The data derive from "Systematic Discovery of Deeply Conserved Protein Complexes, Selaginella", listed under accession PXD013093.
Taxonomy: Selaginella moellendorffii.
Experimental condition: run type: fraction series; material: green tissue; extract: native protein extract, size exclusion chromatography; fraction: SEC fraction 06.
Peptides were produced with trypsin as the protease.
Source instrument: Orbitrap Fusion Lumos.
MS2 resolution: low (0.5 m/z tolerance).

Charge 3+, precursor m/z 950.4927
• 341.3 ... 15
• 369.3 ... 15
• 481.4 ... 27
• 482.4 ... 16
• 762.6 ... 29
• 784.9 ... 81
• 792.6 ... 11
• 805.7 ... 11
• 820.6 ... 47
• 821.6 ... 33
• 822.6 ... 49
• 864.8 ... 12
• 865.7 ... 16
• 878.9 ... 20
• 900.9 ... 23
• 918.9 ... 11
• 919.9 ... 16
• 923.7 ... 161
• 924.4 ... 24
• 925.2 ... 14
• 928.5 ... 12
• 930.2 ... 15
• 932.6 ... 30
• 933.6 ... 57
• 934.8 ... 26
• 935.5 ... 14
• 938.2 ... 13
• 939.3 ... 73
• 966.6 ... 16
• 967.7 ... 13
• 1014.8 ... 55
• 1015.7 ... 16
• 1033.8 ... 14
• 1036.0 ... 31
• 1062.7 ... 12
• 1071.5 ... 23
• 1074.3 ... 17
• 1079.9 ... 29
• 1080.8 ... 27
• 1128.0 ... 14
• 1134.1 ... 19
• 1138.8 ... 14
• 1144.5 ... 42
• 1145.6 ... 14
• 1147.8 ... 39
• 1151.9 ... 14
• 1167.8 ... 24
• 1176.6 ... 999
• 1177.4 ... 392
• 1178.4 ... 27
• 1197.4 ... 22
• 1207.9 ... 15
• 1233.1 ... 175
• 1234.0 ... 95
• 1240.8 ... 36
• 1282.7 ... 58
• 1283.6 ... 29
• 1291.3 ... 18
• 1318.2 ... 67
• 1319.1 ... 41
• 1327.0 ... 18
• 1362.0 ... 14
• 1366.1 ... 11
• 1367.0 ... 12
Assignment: QSAVIPLLDLAQQQHGGW(+31.99)LPVSAM(+15.99)NK - 35%
Assignments: 481.4 (b5-H2O), 784.9 (y21(3+)), 822.6 (b8), 1176.6 (y21(2+)), 1233.1 (y22(2+))